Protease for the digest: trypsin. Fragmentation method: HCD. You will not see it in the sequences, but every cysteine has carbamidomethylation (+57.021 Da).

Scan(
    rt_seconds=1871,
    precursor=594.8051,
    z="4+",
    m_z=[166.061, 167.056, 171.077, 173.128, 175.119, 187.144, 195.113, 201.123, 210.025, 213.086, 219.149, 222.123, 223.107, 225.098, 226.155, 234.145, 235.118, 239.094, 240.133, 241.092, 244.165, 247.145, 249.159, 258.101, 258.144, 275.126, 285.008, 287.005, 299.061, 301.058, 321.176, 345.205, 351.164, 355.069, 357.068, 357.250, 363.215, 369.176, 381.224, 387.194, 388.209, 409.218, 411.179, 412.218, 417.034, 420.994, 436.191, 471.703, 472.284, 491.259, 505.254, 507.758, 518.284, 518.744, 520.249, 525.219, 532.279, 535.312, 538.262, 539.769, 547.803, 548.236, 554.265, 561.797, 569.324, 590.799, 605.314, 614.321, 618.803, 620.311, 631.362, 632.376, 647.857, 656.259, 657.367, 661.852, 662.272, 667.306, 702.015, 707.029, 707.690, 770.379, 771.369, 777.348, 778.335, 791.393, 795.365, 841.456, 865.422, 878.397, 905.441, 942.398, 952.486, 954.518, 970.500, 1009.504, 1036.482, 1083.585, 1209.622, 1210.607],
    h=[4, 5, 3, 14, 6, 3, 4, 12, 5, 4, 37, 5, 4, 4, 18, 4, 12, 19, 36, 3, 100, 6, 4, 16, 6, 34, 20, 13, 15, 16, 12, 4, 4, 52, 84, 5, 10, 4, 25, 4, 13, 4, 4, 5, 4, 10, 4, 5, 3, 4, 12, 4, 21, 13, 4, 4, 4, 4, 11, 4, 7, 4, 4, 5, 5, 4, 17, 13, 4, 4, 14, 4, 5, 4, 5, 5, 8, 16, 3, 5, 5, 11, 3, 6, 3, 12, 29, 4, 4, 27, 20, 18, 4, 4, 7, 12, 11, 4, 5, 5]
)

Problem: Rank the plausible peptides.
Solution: EKENIRQEISIMNCLHHPK (almost certain)

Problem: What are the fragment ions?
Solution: 244.165 is y_2; 240.133 is b_2-18; 381.224 is y_3; 518.284 is y_4; 905.441 is y_7; 226.155 is y_2-18; 605.314 is b_10-18^2; 631.362 is y_5; 614.321 is b_5; 518.744 is y_8^2; 388.209 is internal LHH; 1009.504 is b_8-18; 791.393 is y_6; 505.254 is b_8-18^2; 1036.482 is y_8; 363.215 is y_3-18; 258.144 is b_2; 707.029 is y_17^3; 1209.622 is b_10-18; 1210.607 is b_10-17; 561.797 is b_9-18^2; 661.852 is b_11-18^2; 620.311 is b_15^3; 411.179 is internal CLH; 491.259 is b_12^3; 618.803 is y_10^2; 369.176 is b_3-18

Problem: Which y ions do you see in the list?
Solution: y2, y3, y4, y5, y6, y7, y8, y10 and y17.

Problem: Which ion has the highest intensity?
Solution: m/z 244.165 = y_2; the last 2 residues (PK), charge 1+.

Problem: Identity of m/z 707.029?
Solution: The annotation at m/z 707.029 is y_17^3, which stands for the last 17 residues (ENIRQEISIMNCLHHPK), charge 3+.